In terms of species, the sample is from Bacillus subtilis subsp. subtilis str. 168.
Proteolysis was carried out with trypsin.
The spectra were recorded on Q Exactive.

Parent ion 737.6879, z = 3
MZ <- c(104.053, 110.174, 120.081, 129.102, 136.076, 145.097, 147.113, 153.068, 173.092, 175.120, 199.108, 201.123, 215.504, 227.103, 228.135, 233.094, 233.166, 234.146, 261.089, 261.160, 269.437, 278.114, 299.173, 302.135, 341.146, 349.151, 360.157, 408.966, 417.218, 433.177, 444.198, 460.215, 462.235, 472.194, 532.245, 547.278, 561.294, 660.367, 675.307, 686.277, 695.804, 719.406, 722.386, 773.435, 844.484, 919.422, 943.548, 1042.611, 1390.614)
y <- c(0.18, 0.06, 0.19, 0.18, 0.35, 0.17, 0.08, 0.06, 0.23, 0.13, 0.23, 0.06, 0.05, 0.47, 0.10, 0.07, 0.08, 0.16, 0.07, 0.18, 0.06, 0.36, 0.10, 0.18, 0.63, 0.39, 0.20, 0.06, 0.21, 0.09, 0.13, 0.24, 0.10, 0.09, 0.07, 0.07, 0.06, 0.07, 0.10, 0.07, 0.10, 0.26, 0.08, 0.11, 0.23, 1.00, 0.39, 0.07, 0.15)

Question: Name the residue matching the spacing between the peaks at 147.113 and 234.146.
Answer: The two peaks differ by 87.033; this matches serine (S), residue mass 87.032.

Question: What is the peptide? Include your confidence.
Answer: YNAILFVPENMPFDYYSK, confident, 99%

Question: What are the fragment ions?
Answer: 147.113 y1; 234.146 y2; 199.108 y3^2; 919.422 y7; 460.215 y7^2; 695.804 y11^2; 278.114 b2; 349.151 b3; 462.235 b4; 722.386 b6; 129.102 y1-H2O; 261.089 b2-NH3; 227.103 internal PE; 233.166 internal LF-CO; 261.160 internal LF; 299.173 internal NAI; 341.146 internal PEN; 360.157 internal PFD; 104.053 M immonium; 120.081 F immonium; 136.076 Y immonium